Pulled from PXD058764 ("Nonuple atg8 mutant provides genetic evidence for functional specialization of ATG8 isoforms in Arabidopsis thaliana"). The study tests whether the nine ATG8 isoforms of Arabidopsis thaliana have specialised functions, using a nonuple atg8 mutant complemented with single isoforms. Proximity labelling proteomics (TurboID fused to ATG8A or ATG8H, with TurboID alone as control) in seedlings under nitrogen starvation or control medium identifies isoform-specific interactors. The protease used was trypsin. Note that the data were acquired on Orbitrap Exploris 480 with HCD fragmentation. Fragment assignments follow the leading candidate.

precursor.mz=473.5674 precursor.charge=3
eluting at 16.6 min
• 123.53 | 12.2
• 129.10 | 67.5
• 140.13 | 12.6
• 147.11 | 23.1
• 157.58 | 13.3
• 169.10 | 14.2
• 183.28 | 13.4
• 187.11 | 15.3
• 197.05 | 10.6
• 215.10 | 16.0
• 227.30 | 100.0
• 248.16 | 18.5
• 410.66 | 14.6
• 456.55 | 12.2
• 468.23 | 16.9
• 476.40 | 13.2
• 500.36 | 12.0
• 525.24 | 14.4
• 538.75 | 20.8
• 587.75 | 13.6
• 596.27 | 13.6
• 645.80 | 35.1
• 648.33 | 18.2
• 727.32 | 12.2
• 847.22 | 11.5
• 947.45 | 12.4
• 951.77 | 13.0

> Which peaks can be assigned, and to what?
[(147.11, "y1+"), (248.16, "y2+"), (648.33, "y5+"), (947.45, "y8+"), (538.75, "y9++"), (596.27, "y10++"), (645.80, "y11++"), (129.10, "y1-H2O+"), (587.75, "y10-NH3++")]

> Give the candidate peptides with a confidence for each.
KVDENNADRETK - confident

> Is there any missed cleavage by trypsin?
2 missed: after K1 and R9.

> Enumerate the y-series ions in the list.
y1, y2, y5, y8, y9, y10 and y11.

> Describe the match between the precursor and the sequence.
Theoretical m/z = 473.5672, thus error = +0.4 ppm.